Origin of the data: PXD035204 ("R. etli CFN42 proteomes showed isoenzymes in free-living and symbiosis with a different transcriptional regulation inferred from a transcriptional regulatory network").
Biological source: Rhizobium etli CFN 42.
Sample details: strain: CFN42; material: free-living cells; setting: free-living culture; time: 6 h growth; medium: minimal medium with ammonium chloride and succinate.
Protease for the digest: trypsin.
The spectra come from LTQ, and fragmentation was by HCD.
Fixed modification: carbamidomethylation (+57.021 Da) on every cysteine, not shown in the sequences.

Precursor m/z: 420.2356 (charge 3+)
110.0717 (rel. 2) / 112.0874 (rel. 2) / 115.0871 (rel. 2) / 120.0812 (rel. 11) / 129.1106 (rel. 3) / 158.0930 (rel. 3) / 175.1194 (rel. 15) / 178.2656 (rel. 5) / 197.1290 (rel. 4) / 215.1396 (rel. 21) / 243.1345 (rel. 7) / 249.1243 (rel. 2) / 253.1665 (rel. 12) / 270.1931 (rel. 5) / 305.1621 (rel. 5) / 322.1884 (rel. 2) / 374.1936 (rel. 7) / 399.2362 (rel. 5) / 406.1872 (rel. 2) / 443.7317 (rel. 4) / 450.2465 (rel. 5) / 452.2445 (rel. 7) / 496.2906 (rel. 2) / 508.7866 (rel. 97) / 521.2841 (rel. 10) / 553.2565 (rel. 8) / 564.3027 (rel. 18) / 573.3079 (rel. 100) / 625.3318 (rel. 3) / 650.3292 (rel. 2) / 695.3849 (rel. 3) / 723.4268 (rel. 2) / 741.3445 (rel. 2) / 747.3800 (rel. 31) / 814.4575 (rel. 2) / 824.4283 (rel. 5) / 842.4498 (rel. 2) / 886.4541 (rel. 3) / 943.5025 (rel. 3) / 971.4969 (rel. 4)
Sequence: IEIRPEAGAFR - near certain, 99%
Modified residues: none; Calculated mass: 1257.6830 Da; Error: +1.6 ppm; Explained intensity: 85%; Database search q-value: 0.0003; Protein match: Hypothetical conserved protein (RHE_CH01396, Q2KAD7); Protein's organism: Rhizobium etli
Peak annotations: 175.1194 (y1), 322.1884 (y2), 450.2465 (y4), 521.2841 (y5), 650.3292 (y6), 747.3800 (y7), 374.1936 (y7++), 452.2445 (y8++), 508.7866 (y9++), 573.3079 (y10++), 243.1345 (b2), 158.0930 (y1-NH3), 305.1621 (y2-NH3), 886.4541 (y8-NH3), 443.7317 (y8-NH3++), 564.3027 (y10-H2O++), 215.1396 (a2), 270.1931 (internal-IR), 399.2362 (internal-EIR), 496.2906 (internal-EIRP), 112.0874 (Imm-R-NH3), 120.0812 (Imm-F)